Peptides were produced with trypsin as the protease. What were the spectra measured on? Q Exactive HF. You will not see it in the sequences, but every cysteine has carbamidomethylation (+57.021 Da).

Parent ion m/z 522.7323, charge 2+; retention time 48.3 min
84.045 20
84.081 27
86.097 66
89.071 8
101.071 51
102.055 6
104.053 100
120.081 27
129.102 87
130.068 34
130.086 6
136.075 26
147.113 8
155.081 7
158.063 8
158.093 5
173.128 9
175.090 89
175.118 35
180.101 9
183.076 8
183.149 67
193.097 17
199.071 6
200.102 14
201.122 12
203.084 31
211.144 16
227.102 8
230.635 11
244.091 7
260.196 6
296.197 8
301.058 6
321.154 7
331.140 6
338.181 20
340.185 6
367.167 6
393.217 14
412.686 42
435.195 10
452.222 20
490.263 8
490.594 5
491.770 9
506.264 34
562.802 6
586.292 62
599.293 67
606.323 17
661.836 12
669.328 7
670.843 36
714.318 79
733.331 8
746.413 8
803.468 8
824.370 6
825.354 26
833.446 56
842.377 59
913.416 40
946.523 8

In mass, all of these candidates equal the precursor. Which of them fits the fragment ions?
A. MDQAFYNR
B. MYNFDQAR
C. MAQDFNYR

Option C. b and y ions that find a matching peak: 4 for A, 2 for B and 9 for C.

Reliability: almost certain, 99%
Annotation: 84.045 -> immonium Q-NH3 | 101.071 -> immonium Q | 104.053 -> immonium M | 120.081 -> immonium F | 136.075 -> immonium Y | 158.093 -> y1-NH3 | 175.090 -> a2 | 175.118 -> y1 | 200.102 -> internal AQ | 203.084 -> b2 | 244.091 -> internal QD | 321.154 -> y2-NH3 | 331.140 -> b3 | 338.181 -> y2 | 412.686 -> y6-H2O++ | 435.195 -> y3-NH3 | 452.222 -> y3 | 599.293 -> y4 | 714.318 -> y5 | 824.370 -> y6-H2O | 825.354 -> y6-NH3 | 842.377 -> y6 | 913.416 -> y7